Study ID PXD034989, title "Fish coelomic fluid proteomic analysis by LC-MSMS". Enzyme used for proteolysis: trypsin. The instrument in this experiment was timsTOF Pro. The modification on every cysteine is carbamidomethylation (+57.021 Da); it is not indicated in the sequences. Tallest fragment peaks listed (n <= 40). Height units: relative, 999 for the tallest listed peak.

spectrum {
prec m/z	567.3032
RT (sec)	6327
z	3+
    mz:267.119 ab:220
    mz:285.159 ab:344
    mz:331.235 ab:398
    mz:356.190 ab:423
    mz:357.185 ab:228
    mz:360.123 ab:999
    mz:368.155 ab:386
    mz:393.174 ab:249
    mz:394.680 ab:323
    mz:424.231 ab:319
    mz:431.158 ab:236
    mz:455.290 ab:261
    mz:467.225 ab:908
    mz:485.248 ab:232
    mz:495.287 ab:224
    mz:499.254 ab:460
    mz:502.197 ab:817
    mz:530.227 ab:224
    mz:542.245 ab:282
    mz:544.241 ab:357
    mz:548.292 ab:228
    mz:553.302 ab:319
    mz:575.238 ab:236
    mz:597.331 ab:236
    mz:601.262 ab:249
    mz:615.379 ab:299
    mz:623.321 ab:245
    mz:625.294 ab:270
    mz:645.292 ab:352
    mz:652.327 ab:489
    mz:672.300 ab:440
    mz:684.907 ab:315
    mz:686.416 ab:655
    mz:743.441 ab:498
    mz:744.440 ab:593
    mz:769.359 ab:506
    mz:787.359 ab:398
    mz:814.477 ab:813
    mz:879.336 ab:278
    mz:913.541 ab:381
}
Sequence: ITAPDM[+15.9949]AAVAGAANVAIK
Confidence: 90%
Theoretical neutral mass: 1698.8975 Da
Measured neutral mass: 1698.888 Da
Order not shown by the fragments: I1-M6, A13-V15, A16-K18
Peak assignments: 331.235 (y3), 615.379 (y6), 686.416 (y7), 743.441 (y8), 814.477 (y9), 913.541 (y10), 645.292 (b6), 787.359 (b8), 652.327 (b7-64), 769.359 (b8-18), 356.190 (int. AANV), 360.123 (int. PDM[+15.9949]), 431.158 (int. APDM[+15.9949]), 502.197 (int. PDM[+15.9949]AA), 601.262 (int. PDM[+15.9949]AAV)